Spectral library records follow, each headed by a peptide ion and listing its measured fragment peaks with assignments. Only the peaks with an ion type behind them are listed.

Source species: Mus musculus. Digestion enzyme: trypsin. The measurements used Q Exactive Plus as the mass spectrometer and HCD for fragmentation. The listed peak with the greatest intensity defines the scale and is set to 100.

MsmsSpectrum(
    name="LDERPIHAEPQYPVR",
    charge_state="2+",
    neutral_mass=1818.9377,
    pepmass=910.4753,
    peaks=[(136.075,16,"Y immonium"),(175.119,12,"y1"),(201.123,3,"a2"),(226.118,4,"internal-PQ"),(286.150,3,"internal-ER"),(354.212,3,"y3-NH3"),(514.262,6,"b4"),(653.847,3,"y11^2+"),(731.896,10,"y12^2+"),(759.413,16,"y6"),(787.418,8,"y13-H2O^2+"),(796.420,100,"y13^2+"),(901.461,3,"precursor-H2O^2+"),(901.962,10,"precursor-NH3^2+"),(1061.539,9,"b9"),(1306.694,13,"y11"),(1449.708,3,"b12"),(1645.821,2,"b14")]
)
Probability: 0.99

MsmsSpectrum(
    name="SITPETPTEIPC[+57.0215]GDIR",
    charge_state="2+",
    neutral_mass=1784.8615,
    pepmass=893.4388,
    peaks=[(171.112,6,"internal-TP-CO"),(173.128,21,"a2"),(175.119,15,"y1"),(181.096,4,"internal-TP-H2O"),(199.107,17,"internal-TP"),(201.123,20,"b2"),(227.102,29,"internal-PE"),(288.202,39,"y2"),(302.169,8,"b3"),(310.138,11,"internal-TPE-H2O"),(328.149,41,"internal-TPE"),(429.197,8,"internal-TPET"),(441.233,7,"internal-ITPE"),(579.285,7,"y10^2+"),(620.803,5,"y11-H2O^2+"),(629.807,7,"y11^2+"),(655.293,5,"internal-PETPTE"),(717.333,70,"y6"),(742.854,9,"y13^2+"),(793.383,5,"y14^2+"),(830.419,18,"y7"),(959.462,8,"y8"),(1060.506,7,"y9"),(1157.560,100,"y10"),(1258.612,23,"y11"),(1387.652,7,"y12"),(1484.702,26,"y13")]
)
Probability: 0.99

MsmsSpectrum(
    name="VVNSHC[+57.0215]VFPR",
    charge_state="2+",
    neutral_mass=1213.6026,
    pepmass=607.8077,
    peaks=[(110.071,41,"H immonium"),(120.081,21,"F immonium"),(171.149,100,"a2"),(175.119,39,"y1"),(199.144,41,"b2"),(214.118,9,"internal-VN"),(225.098,10,"internal-SH"),(255.145,19,"y2-NH3"),(272.171,44,"y2"),(313.186,15,"b3"),(408.202,49,"y6^2+"),(419.239,33,"y3"),(451.717,23,"y7^2+"),(499.735,12,"y8-H2O^2+"),(500.228,17,"y8-NH3^2+"),(508.739,54,"y8^2+"),(518.309,27,"y4"),(549.761,9,"y9-NH3^2+"),(558.273,28,"y9^2+"),(678.338,86,"y5"),(815.395,46,"y6"),(902.429,46,"y7"),(999.443,10,"y8-NH3"),(1016.471,83,"y8")]
)
Probability: 0.99